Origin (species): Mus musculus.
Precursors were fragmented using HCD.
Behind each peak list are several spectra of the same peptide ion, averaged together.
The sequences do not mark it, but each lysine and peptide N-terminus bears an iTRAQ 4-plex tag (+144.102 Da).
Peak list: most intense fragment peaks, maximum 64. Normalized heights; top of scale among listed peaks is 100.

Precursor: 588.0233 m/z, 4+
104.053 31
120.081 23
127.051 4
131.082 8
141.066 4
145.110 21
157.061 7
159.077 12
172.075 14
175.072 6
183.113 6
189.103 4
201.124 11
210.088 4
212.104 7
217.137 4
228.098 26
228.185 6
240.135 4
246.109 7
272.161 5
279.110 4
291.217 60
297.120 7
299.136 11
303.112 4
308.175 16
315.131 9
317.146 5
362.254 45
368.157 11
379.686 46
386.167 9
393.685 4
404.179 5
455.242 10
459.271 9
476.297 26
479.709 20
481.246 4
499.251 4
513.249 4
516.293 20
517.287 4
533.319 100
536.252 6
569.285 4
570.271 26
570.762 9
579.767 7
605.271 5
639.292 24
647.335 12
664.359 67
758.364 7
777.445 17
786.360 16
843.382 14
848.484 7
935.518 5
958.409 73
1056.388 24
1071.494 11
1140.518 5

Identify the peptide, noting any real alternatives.
YFDS[+79.9663]FGDLSSASAIMGNAK
Confidence in the match: confident

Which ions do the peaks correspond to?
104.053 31 M immonium
120.081 23 F immonium
127.051 4 none
131.082 8 int SA-CO
141.066 4 int SA-H2O
145.110 21 whole tag
157.061 7 int SS-H2O
159.077 12 int SA
172.075 14 int GN
175.072 6 int SS
183.113 6 int LS-H2O
189.103 4 none
201.124 11 int LS
210.088 4 none
212.104 7 none
217.137 4 none
228.098 26 int SSA-H2O
228.185 6 none
240.135 4 none
246.109 7 int SSA
272.161 5 int SAI
279.110 4 none
291.217 60 y1
297.120 7 none
299.136 11 none
303.112 4 int MGN
308.175 16 b1
315.131 9 none
317.146 5 int SASA
362.254 45 y2
368.157 11 none
379.686 46 none
386.167 9 none
393.685 4 none
404.179 5 none
455.242 10 b2
459.271 9 y3-NH3
476.297 26 y3
479.709 20 none
481.246 4 none
499.251 4 none
513.249 4 none
516.293 20 y4-NH3
517.287 4 none
533.319 100 y4
536.252 6 none
569.285 4 none
570.271 26 b3
570.762 9 none
579.767 7 none
605.271 5 none
639.292 24 b4-H3PO4
647.335 12 none
664.359 67 y5
758.364 7 none
777.445 17 y6
786.360 16 b5-H3PO4
843.382 14 b6-H3PO4
848.484 7 y7
935.518 5 y8
958.409 73 b7-H3PO4
1056.388 24 b7
1071.494 11 b8-H3PO4
1140.518 5 none

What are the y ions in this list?
y1, y2, y3, y4, y5, y6, y7 and y8.